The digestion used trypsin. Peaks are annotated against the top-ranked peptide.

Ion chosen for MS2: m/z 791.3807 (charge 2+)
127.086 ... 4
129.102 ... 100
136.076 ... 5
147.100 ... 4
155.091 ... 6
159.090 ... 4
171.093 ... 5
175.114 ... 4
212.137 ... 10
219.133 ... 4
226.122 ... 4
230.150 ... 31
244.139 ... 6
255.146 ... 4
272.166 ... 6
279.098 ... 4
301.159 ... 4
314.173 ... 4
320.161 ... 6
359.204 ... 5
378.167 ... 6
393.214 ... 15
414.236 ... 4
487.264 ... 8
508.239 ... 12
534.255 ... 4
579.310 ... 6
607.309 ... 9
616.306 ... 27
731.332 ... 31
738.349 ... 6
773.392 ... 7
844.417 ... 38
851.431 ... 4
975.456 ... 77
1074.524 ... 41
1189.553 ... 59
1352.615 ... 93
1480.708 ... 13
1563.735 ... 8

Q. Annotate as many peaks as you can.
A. 1352.615: y11+ | 975.456: y8+ | 1189.553: y10+ | 1074.524: y9+ | 844.417: y7+ | 731.332: y6+ | 230.150: b2+ | 616.306: y5+ | 393.214: b3+ | 1480.708: y12+ | 508.239: b4+ | 212.137: b2-H2O+ | 607.309: b5+ | 487.264: y4+ | 738.349: b6+ | 378.167: int YDV | 579.310: a5+ | 136.076: immonium Y | 359.204: y3+ | 279.098: int YD | 255.146: y2-NH3+ | 851.431: b7+

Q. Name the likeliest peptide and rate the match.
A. TKYDVMIDEQSPR
Certainty: confident
Other candidates: nothing close